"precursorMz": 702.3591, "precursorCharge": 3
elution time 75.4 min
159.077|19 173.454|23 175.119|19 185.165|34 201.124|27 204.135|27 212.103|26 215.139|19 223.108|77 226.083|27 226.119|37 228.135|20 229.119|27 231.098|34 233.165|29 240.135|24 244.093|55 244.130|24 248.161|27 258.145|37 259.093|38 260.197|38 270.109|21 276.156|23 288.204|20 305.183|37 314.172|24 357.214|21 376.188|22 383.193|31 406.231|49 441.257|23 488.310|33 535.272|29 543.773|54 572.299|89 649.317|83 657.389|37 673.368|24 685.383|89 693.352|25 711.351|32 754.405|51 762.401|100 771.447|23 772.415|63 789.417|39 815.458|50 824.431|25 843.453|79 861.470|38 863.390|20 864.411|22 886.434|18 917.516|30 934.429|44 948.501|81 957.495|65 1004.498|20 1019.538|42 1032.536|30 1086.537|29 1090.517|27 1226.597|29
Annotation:
204.135: y2
305.183: y3
406.231: y4
535.272: y5
649.317: y6
762.401: y7
861.470: y8
948.501: y9
1019.538: y10
441.257: b4
572.299: b5
685.383: b6
772.415: b7
843.453: b8
957.495: b9
1086.537: b10
543.773: b10^2
754.405: b7-H2O
1226.597: b12-H2O
657.389: a6
815.458: a8
159.077: internal SA
201.124: internal LS
226.083: internal NE-H2O
228.135: internal NI
231.098: internal ET
240.135: internal ASV-H2O
244.093: internal NE
258.145: internal ASV
Possible identities:
  RNIGMLSANEASVINETTGK | 0.99
Modified residues: none
Formula: C86H149N27O32S
Calculated mass: 2104.0583 Da
Mass error: -1.3 ppm
Intensity explained: 58%
Bond coverage: 15 of 19
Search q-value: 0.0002
Neutral mass: 2104.055 Da
Residues whose order the peaks leave open: R1-G4, G19-K20

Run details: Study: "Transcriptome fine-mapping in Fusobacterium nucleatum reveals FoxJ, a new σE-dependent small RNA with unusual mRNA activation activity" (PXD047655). Source species: Fusobacterium nucleatum subsp. nucleatum ATCC 23726. Sample conditions: strain: ATCC 23726; material: cells; genome: NZ_CP028109.1. The proteins were cleaved with trypsin. Fragmentation by HCD; spectra measured on Orbitrap Fusion.